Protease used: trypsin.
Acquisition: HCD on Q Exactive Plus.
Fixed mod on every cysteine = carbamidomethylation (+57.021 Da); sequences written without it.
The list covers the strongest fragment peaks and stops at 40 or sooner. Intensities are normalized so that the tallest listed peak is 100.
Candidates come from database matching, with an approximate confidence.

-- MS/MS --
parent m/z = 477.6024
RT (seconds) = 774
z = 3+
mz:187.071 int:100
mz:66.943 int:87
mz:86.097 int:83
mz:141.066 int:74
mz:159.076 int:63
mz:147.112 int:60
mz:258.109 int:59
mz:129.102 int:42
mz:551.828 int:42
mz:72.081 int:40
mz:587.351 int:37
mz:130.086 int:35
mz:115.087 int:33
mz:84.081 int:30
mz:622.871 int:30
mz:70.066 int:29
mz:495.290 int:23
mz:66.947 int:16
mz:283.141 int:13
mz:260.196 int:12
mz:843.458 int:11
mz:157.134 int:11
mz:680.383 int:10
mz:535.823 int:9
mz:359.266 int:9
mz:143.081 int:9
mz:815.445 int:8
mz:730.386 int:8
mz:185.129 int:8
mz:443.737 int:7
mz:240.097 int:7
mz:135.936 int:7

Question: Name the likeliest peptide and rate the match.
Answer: ADAALSSGRKDVIK
Estimated probability: 0.99
Also possible: none

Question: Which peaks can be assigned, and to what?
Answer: b2 187.071, imm L/I 86.097, a2 159.076, y1 147.112, b3 258.109, y1-18 129.102, y10^2+ 551.828, imm V 72.081, y11^2+ 587.351, y1-17 130.086, AA-28 internal 115.087, imm K-17 84.081, y12^2+ 622.871, y9^2+ 495.290, y2 260.196, AL-28 internal 157.134, y13^2+ 680.383, y3 359.266, AA internal 143.081, AL internal 185.129, b3-18 240.097

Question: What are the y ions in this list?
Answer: y1, y2, y3, y9, y10, y11, y12 and y13.

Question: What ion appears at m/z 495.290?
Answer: m/z 495.290 corresponds to y9^2+, i.e. the last 9 residues (SSGRKDVIK), charge 2+.

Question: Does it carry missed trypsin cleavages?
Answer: 2, on the C-terminal side of R9 and K10.